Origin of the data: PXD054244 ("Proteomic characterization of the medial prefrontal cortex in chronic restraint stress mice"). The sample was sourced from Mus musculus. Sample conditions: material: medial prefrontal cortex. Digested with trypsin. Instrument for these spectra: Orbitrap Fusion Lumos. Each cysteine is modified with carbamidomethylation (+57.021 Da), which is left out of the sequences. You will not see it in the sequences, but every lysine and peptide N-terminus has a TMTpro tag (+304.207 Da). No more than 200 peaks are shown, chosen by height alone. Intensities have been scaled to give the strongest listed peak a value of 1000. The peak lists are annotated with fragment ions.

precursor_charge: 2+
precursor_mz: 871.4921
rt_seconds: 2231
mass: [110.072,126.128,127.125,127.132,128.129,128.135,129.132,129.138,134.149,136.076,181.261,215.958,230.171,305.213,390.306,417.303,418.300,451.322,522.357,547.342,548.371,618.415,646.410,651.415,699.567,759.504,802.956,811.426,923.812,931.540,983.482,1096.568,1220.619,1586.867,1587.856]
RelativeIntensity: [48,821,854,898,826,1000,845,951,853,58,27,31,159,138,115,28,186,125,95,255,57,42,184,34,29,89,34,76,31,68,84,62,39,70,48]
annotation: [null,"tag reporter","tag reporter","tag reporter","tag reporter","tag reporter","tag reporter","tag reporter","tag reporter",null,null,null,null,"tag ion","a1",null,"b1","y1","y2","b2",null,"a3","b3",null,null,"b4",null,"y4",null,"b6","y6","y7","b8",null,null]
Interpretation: IEVIGDCEAK [near certain]
Bonds covered: 7 of 9 | Order taken from the database: G5-D6, C7-E8